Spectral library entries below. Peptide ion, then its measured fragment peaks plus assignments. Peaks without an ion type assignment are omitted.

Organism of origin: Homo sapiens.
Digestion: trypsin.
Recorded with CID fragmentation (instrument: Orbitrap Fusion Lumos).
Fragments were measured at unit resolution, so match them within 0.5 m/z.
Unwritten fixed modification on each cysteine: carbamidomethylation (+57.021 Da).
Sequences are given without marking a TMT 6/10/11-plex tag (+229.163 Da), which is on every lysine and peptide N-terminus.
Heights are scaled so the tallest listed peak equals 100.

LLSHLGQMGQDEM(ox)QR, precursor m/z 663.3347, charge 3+
  340.82 36% b4(2+)
  397.29 23% b5(2+)
  425.87 25% b6(2+)
  456.32 13% b2
  489.79 100% b7(2+)
  543.45 21% b3
  555.41 58% b8(2+)
  579.32 22% y4
  583.97 23% b9(2+)
  648.08 34% b10(2+)
  676.42 22% y5-H2O
  680.49 53% b4
  694.38 24% y5
  705.51 44% b11(2+)
  769.97 12% b12(2+)
  793.59 10% b5
  822.40 10% y6
  850.64 10% b6
  879.49 75% y7
  1010.49 29% y8
  1195.58 28% y10
Confidence in the match: high

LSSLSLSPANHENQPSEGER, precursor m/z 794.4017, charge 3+
  361.19 12% y3
  517.41 7% b3
  630.45 13% b4
  648.82 11% y11(2+)
  660.15 11% b11-H2O(2+)
  668.94 32% b11(2+)
  674.35 82% y6
  699.41 12% b5-H2O
  717.48 22% b5
  732.86 70% y13(2+)
  733.48 63% b12(2+)
  776.53 20% y14(2+)
  802.49 9% y7
  812.58 11% b6-H2O
  830.58 25% b6
  854.46 55% b14(2+)
  899.56 15% b7-H2O
  916.49 59% y8
  917.61 100% b7
  1002.20 14% b17-H2O(2+)
  1011.14 20% b17(2+) or y19-H2O(2+)
  1020.00 10% y19(2+)
  1027.48 10% y9-H2O
  1045.58 45% y9
  1085.70 15% b9
  1104.08 24% b19(2+)
  1182.66 19% y10
  1199.70 24% b10
  1296.61 9% y11
  1464.65 10% y13
Confidence in the match: high

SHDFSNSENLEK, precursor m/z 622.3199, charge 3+
  376.30 44% y1
  377.26 4% y1 iso1
  402.29 4% b5(2+)
  459.17 18% b6(2+)
  487.33 7% y2-H2O
  493.80 10% b7-H2O(2+)
  502.86 12% b7(2+)
  505.38 72% y2
  506.27 5% y2 iso1
  558.39 25% b8-H2O(2+)
  567.32 41% b8(2+)
  569.42 10% b3
  618.56 4% y3
  680.97 100% b10(2+)
  715.42 5% y4-NH3
  716.44 8% b4
  732.49 26% y4
  745.45 43% b11(2+)
  803.35 4% b5
  844.58 6% y5-NH3
  861.61 6% y5
  917.47 9% b6
  948.50 6% y6
  1133.62 4% b8
Confidence in the match: high

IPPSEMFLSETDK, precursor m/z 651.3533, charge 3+
  343.27 23% b1
  376.29 26% y1
  377.32 5% y1 iso1
  443.02 23% b6(2+)
  461.52 3% y6(2+)
  473.33 3% y2-H2O
  491.29 47% y2
  492.29 15% y2 iso1
  516.55 92% b7(2+)
  573.19 100% b8(2+)
  592.37 49% y3
  593.42 22% y3 iso1
  616.64 49% b9(2+)
  672.17 33% b10-H2O(2+)
  703.45 17% y4-H2O
  721.43 14% y4
  731.83 86% b11(2+)
  753.39 6% b5
  790.43 23% y5-H2O
  808.48 22% y5
  884.47 17% b6
  921.55 3% y6
  1031.58 8% b7
  1144.62 6% b8
Confidence in the match: high

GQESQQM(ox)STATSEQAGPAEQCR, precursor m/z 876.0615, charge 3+
  335.17 4% y2
  446.31 2% y3-NH3
  463.21 11% y3
  544.40 4% b3
  574.28 2% y4-H2O
  592.34 11% y4
  616.91 4% y11(2+)
  645.38 2% y5-H2O
  667.50 4% y12(2+)
  688.97 2% b11-H2O(2+)
  697.93 12% b11(2+)
  703.06 3% y13(2+)
  732.44 6% b12-H2O(2+)
  744.61 3% y14-H2O(2+)
  759.60 9% b5
  760.41 32% y6
  761.38 5% y6 iso1
  788.01 4% y15-H2O(2+)
  796.96 9% y15(2+) or b13-H2O(2+)
  817.47 71% y7
  818.43 6% y7 iso1
  861.03 6% b14-H2O(2+)
  887.57 8% b6
  888.50 25% y8
  896.58 10% b15-H2O(2+)
  905.57 100% b15(2+)
  924.98 10% b16-H2O(2+)
  934.15 15% b16(2+)
  1009.14 4% b18-H2O(2+)
  1016.59 11% y9
  1018.18 6% b18(2+)
  1034.64 9% b7
  1073.70 2% b19-H2O(2+)
  1082.58 10% b19(2+)
  1121.69 5% b8
  1145.60 6% y10
  1222.67 11% b9
  1226.77 6% b21(2+)
  1232.71 6% y11
  1293.74 13% b10
  1333.66 5% y12
  1394.81 10% b11
  1481.73 3% b12
  1610.82 4% b13
  1809.94 4% b15
  1866.95 4% b16
Confidence in the match: high

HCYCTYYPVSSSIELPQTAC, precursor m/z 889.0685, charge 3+
  467.37 9% b5-H2O(2+)
  476.37 3% b5(2+)
  549.01 9% b6-H2O(2+)
  558.11 19% b6(2+) or y5-H2O
  576.24 30% y5
  577.24 9% y5 iso1
  639.53 34% b7(2+)
  689.39 12% y6
  781.13 6% b10(2+)
  800.40 7% y7-H2O
  801.37 2% y7-H2O iso1
  818.36 7% y7
  819.27 2% y7 iso1
  824.14 19% b11(2+)
  915.71 13% b13-H2O(2+)
  931.57 3% y8
  989.33 45% b14(2+)
  1018.53 4% y9
  1045.93 100% b15(2+)
  1105.50 2% y10
  1114.45 3% b6
  1192.66 6% y11
  1193.69 4% y11 iso1
  1244.02 2% b19(2+)
  1277.50 5% b7
  1278.64 3% b7 iso1
  1388.70 11% y13
  1551.87 2% y14
Confidence in the match: high